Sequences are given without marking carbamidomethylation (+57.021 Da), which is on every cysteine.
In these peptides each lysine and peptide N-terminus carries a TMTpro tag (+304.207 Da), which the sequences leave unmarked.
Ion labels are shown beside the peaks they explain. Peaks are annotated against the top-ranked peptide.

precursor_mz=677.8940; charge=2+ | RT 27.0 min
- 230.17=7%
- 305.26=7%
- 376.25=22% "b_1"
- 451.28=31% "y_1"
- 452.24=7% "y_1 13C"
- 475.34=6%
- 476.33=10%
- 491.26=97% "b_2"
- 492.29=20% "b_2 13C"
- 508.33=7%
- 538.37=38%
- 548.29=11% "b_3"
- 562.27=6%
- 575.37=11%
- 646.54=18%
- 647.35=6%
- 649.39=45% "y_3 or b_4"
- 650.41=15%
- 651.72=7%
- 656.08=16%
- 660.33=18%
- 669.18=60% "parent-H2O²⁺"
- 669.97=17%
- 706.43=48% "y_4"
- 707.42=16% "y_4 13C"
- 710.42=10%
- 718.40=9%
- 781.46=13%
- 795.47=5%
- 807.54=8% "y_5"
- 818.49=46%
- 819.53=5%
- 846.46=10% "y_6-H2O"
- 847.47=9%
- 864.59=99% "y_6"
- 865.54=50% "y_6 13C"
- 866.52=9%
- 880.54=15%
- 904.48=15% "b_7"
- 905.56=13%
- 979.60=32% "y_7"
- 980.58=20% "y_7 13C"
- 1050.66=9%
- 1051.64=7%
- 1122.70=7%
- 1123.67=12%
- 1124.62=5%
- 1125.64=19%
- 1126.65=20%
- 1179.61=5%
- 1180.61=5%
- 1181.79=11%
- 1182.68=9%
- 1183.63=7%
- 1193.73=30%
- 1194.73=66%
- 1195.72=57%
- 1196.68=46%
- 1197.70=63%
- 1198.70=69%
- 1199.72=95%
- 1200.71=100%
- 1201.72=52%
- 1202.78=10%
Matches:
  ADGTGPTK 98%
Modified residues: only the fixed ones
Chemical formula: C46[13C]14H101N11[15N]4O19
Backbone bonds with an ion: 5 of 7
From protein: Wolframin (WFS1, O76024)
Organism: Homo sapiens

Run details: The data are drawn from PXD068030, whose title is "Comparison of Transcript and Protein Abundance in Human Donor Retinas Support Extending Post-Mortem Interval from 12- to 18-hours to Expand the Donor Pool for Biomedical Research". The specimen is from Homo sapiens. Sample conditions: material: retina (macular punch inferior to fovea); mixed in multiplex: post-mortem interval 12 h and 18 h, 7 donors; fraction: high pH fraction 22% acetonitrile. Proteins were digested with trypsin. Instrument: Orbitrap Eclipse; fragmentation: CID. Low-resolution MS/MS; allow 0.5 m/z on fragment masses.